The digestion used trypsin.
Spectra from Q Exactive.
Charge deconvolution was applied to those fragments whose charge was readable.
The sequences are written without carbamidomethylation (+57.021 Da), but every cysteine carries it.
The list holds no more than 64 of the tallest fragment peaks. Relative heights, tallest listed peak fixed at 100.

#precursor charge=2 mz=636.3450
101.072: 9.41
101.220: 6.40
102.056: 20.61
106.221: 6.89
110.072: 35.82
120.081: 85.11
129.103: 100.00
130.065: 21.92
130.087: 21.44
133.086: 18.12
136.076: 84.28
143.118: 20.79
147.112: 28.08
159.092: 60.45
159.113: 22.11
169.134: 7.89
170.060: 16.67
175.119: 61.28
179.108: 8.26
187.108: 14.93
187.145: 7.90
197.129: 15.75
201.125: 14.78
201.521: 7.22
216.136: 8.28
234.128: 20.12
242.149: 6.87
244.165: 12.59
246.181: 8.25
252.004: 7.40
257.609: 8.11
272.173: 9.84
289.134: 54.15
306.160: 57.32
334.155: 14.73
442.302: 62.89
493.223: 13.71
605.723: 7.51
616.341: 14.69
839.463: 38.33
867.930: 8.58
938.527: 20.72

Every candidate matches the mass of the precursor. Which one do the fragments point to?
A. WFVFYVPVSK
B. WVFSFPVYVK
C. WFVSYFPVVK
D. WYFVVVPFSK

Candidate C.

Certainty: 98%
Marked peaks: 147.112 [y1], 246.181 [y2], 442.302 [y4], 839.463 [y7], 938.527 [y8], 334.155 [b2], 129.103 [y1-H2O], 130.087 [y1-NH3], 306.160 [a2], 159.113 [internal-VS-CO], 169.134 [internal-PV-CO], 187.108 [internal-VS], 197.129 [internal-PV], 120.081 [F immonium], 136.076 [Y immonium], 159.092 [W immonium]